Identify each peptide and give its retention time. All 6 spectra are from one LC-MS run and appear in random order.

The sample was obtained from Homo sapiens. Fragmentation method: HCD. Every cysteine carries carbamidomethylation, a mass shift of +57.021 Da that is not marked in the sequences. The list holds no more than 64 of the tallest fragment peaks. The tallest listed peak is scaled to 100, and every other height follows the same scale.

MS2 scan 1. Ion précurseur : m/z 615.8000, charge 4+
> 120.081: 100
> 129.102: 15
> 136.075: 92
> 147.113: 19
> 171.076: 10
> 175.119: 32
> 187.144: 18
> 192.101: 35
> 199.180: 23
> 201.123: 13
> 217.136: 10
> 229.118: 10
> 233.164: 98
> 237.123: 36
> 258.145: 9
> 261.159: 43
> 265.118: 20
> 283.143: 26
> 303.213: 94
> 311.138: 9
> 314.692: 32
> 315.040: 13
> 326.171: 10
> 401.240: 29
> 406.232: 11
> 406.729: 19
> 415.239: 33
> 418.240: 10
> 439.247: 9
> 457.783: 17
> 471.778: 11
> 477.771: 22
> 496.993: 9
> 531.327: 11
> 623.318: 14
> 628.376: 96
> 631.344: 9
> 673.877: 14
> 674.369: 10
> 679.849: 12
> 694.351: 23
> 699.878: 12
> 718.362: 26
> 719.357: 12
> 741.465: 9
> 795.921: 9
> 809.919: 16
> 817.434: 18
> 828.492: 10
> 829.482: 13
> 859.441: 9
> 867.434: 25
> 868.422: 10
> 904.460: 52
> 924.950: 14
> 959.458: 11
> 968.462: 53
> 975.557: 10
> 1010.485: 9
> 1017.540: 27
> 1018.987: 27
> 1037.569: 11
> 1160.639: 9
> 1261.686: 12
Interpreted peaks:
immonium F	120.081
immonium Y	136.075
y1+	175.119
internal-SL	201.123
internal-ID	229.118
a2+	233.164
internal-YT-CO	237.123
b2+	261.159
internal-YT	265.118
internal-FY-CO	283.143
y2+	303.213
internal-FY	311.138
y5++	314.692
internal-PID	326.171
y7-NH3++	406.232
y3+	418.240
y4+	531.327
y5+	628.376
y11++	631.344
y12++	699.878
y6+	741.465
y14++	809.919
y7+	828.492
y15++	867.434
y16++	924.950
y17-H2O++	959.458
y17++	968.462
y8+	975.557
y18++	1018.987
y10+	1160.639
y11+	1261.686
Call: IFYTSDN[+0.9840]GYHTGQFSLPIDKR (99%)
Retention time: 49.7 min

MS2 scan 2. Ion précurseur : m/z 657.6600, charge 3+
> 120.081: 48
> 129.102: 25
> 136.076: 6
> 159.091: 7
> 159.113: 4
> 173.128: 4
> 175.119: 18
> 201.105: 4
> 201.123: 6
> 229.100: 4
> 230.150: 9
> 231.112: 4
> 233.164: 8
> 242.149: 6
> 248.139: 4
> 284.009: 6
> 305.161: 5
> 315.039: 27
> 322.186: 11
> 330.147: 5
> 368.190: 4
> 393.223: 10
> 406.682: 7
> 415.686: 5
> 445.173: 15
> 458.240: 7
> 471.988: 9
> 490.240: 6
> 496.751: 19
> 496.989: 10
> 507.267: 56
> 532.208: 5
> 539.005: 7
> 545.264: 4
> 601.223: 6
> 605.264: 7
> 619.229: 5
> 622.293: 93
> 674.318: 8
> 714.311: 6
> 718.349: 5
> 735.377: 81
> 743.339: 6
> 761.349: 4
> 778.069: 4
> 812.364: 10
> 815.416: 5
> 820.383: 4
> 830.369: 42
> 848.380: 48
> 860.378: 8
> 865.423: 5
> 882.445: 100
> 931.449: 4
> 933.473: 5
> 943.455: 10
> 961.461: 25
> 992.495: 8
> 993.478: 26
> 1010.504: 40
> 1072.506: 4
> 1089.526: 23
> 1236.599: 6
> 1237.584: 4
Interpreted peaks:
immonium F	120.081
internal-SI-CO	173.128
y1+	175.119
internal-PM-CO	201.105
internal-SI	201.123
internal-PM	229.100
b2+	230.150
internal-IQ	242.149
y2-NH3+	305.161
y2+	322.186
internal-TPM	330.147
y6++	368.190
y3+	393.223
b8-H2O++	415.686
internal-PMTN[+0.9840]	445.173
b4+	458.240
y4-NH3+	490.240
y8-H2O++	496.751
y4+	507.267
internal-PMTN[+0.9840]S	532.208
b10++	545.264
y5-NH3+	605.264
y5+	622.293
b6+	674.318
y6-NH3+	718.349
y6+	735.377
b7-H2O+	743.339
b7+	761.349
a8+	820.383
b8-H2O+	830.369
b8+	848.380
y7-NH3+	865.423
y7+	882.445
a9+	933.473
b9-H2O+	943.455
b9+	961.461
y8-H2O+	992.495
y8-NH3+	993.478
y8+	1010.504
b10+	1089.526
b11+	1236.599
Call: KTPMTN[+0.9840]SSIQFLDNAFR (99%)
Retention time: 57.9 min

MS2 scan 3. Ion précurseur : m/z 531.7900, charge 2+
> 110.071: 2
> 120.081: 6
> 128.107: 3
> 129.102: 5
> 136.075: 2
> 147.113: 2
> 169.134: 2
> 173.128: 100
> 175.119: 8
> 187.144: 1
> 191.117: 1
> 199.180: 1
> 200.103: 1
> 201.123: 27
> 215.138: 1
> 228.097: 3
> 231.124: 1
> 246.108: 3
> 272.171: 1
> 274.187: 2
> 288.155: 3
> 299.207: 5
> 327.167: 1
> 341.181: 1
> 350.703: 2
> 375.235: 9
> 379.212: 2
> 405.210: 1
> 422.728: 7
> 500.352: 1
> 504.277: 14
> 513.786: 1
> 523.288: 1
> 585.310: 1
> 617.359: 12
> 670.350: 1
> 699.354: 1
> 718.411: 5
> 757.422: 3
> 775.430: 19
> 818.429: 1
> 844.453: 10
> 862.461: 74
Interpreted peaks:
a2+	173.128
y1+	175.119
internal-TL-CO	187.144
b2+	201.123
internal-TL	215.138
internal-SGT-H2O	228.097
internal-SGT	246.108
y2+	274.187
b3+	288.155
b4-H2O+	327.167
y6-H2O++	350.703
y3+	375.235
y7-H2O++	379.212
y8-H2O++	422.728
y4+	504.277
y5+	617.359
y6+	718.411
y7-H2O+	757.422
y7+	775.430
y8-H2O+	844.453
y8+	862.461
Call: SLSGTLETVR (99%)
Retention time: 39.0 min

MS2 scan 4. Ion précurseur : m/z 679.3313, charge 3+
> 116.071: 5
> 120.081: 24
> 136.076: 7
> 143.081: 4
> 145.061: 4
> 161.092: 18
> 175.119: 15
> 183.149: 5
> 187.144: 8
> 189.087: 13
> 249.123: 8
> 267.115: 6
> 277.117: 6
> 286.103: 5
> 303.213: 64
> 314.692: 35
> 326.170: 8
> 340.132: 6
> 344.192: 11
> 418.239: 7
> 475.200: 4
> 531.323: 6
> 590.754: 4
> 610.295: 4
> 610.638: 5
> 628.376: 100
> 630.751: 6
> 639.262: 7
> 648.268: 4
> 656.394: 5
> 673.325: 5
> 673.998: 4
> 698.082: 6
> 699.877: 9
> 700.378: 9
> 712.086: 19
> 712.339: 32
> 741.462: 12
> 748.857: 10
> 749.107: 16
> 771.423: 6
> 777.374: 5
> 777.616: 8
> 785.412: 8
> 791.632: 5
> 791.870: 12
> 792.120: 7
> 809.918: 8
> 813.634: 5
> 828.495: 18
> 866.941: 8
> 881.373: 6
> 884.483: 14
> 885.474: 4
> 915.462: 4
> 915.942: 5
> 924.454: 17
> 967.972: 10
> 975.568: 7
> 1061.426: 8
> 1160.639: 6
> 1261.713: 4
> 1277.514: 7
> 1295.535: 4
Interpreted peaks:
immonium F	120.081
immonium Y	136.076
a2+	161.092
y1+	175.119
b2+	189.087
b3-H2O+	286.103
y2+	303.213
y5++	314.692
internal-PID	326.170
y3+	418.239
y4+	531.323
y5+	628.376
b12-H2O++	639.262
b12++	648.268
precursor-H2O+++	673.325
y12++	699.877
y12++ isotope	700.378
y6+	741.462
y14++	809.918
y7+	828.495
y15++	866.941
y16-NH3++	915.942
y16++	924.454
y17++	967.972
y8+	975.568
b10+	1061.426
y10+	1160.639
b12-H2O+	1277.514
b12+	1295.535
Call: TSDNGYHTGQFSLPIDKR (99%)
Retention time: 42.2 min

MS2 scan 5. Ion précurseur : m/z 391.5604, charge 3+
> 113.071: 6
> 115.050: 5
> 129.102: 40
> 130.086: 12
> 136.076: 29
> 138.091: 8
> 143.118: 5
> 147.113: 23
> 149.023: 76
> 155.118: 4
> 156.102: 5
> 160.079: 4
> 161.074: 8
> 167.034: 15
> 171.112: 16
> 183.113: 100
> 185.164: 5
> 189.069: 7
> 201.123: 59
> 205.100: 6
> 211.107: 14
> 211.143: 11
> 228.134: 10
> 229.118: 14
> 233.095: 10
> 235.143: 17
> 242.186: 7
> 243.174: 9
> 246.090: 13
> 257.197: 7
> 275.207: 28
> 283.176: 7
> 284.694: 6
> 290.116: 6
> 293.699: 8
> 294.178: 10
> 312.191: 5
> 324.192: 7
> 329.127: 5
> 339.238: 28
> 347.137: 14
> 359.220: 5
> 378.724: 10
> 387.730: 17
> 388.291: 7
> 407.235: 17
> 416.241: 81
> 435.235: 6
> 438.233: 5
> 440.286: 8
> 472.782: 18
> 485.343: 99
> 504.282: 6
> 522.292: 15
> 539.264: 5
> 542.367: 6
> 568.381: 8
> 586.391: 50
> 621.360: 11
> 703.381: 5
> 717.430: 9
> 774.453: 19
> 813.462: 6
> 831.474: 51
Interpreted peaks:
internal-GG	115.050
y1-H2O+	129.102
y1-NH3+	130.086
internal-LG-CO	143.118
y1+	147.113
internal-GM-CO	161.074
internal-LG	171.112
internal-GM	189.069
a2+	201.123
internal-MT-CO	205.100
b2-H2O+	211.107
internal-PL	211.143
internal-LGG	228.134
b2+	229.118
internal-MT	233.095
internal-LK	242.186
y4++	243.174
internal-GGM	246.090
y2-H2O+	257.197
y2+	275.207
y5-H2O++	284.694
internal-GMT	290.116
y5++	293.699
internal-TPL	312.191
b3-H2O+	324.192
internal-PLK	339.238
internal-GGMT	347.137
y6++	359.220
y7-H2O++	378.724
y7++	387.730
y3+	388.291
y8-H2O++	407.235
y8++	416.241
b5-H2O+	438.233
internal-TPLK	440.286
y9++	472.782
y4+	485.343
y5-H2O+	568.381
y5+	586.391
y6+	717.430
y7+	774.453
y8-H2O+	813.462
y8+	831.474
Call: EVLGGMTPLKK (99%)
Retention time: 37.6 min

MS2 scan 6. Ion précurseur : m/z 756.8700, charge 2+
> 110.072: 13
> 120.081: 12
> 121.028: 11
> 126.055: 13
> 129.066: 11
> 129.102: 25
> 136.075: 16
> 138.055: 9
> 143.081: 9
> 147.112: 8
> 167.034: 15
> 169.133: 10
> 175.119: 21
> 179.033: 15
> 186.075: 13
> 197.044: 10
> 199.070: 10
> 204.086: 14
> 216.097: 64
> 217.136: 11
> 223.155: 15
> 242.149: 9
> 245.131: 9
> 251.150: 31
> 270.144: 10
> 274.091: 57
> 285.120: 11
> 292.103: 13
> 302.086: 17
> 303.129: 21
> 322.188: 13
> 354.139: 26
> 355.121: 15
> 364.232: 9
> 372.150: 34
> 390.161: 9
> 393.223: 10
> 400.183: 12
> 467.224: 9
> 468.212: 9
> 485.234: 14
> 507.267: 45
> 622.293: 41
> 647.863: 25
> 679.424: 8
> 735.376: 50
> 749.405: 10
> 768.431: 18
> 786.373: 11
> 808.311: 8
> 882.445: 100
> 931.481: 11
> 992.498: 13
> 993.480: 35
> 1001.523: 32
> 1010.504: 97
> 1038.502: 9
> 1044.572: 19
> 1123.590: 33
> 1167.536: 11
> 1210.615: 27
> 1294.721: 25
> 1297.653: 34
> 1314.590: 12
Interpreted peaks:
immonium F	120.081
y1+	175.119
b2-NH3+	199.070
b2+	216.097
internal-IQ	242.149
b3-H2O+	285.120
b3+	303.129
y2+	322.188
b4-H2O+	372.150
b4+	390.161
y3+	393.223
b5-H2O+	485.234
y4+	507.267
y5+	622.293
y6+	735.376
y7+	882.445
y8-H2O+	992.498
y8-NH3+	993.480
y8+	1010.504
y9+	1123.590
y10+	1210.615
y11+	1297.653
Call: TNSSIQFLDNAFR (90%)
Retention time: 56.0 min